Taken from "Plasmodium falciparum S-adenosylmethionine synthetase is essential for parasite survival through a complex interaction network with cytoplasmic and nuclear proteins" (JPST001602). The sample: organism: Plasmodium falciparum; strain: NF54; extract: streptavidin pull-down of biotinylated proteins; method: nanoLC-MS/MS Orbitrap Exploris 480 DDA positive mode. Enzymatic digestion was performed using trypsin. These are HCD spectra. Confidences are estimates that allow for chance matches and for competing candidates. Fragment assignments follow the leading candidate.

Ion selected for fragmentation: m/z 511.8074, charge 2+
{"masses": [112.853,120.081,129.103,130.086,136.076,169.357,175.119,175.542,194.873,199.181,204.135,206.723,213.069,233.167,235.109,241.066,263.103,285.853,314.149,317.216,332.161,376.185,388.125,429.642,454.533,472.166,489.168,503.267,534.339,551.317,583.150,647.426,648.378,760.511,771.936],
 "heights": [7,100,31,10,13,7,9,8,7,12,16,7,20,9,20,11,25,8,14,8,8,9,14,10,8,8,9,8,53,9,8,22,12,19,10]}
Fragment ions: 175.12 y1 +R, 534.34 y4 +FLV, 647.43 y5 +I, 760.51 y6 +L, 263.10 b2 +FD, 376.19 b3 +L, 235.11 a2, 120.08 imm F
Proposed peptide: FDLIFLVR, very high, 98%
Mods: none; Calculated mass: 1021.5961 Da; Precursor mass error: +4.1 ppm; Backbone bonds with an ion: 4 of 7; Measured neutral mass: 1021.600 Da; Residues the ladder does not order: F1-D2, F5-V7